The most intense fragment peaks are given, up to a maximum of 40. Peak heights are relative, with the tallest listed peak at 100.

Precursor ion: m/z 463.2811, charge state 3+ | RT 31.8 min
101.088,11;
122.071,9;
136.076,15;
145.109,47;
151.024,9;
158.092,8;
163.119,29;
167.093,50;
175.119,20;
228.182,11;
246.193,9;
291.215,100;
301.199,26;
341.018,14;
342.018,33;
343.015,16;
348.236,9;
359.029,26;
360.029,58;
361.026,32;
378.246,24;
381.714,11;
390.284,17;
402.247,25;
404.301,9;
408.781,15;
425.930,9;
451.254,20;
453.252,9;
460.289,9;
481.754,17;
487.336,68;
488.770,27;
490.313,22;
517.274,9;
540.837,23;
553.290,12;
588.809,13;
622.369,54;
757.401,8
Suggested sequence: [iTRAQ4plex]-YTYGK[iTRAQ4plex]PVK[iTRAQ4plex] (confident)
Molecular formula: C58[13C]9H106N13[15N]3O15
Theoretical neutral mass: 1386.8237 Da
Intensity explained: 35%
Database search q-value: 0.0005
Taxon: Homo sapiens
Order not fixed by the main ion series: G4-K5
Interpreted peaks: 136.08: Y immonium | 145.11: tag ion | 291.22: y1 | 390.28: y2 | 408.78: y5²⁺ | 451.25: b5²⁺ | 487.34: y3 | 490.31: y6²⁺ | 540.84: y7²⁺

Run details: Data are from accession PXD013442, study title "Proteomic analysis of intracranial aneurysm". This one is from Homo sapiens. Sample conditions: material: brain vessel tissue; groups in itraq mix: control and three intracranial aneurysm subgroups (pooled). Proteins were digested with trypsin. Fragmentation was carried out by HCD, with LTQ Orbitrap as the instrument.